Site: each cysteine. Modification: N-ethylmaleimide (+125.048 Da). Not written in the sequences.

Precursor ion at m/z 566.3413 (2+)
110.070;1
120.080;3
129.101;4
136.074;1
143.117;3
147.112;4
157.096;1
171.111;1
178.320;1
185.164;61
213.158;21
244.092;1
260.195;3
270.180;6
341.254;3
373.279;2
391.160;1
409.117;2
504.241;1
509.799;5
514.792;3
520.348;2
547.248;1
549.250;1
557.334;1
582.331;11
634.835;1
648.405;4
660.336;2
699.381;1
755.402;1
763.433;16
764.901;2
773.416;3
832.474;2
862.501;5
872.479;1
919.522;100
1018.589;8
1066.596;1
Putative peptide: LVGVDQFLLK
Estimated confidence: almost certain
Elemental formula: C54H90N12O14; Calculated mass: 1130.6699 Da; Cleavage: one end was not made by the enzyme
Peak labels:
919.522,y8
185.164,a2
213.158,b2
763.433,y6
1018.589,y9
270.180,b3
509.799,y9²⁺
862.501,y7
129.101,y1-H2O
147.112,y1
648.405,y5
120.080,immonium F
260.195,y2
520.348,y4
373.279,y3
391.160,int. DQF
504.241,int. DQFL
244.092,int. DQ
157.096,int. VG
557.334,parent-H2O²⁺
872.479,b8

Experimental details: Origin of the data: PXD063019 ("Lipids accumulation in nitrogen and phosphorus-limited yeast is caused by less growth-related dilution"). Species listed for the study: Yarrowia lipolytica and Rhodotorula toruloides. The proteins underwent trypsin digestion. Precursors were fragmented using HCD.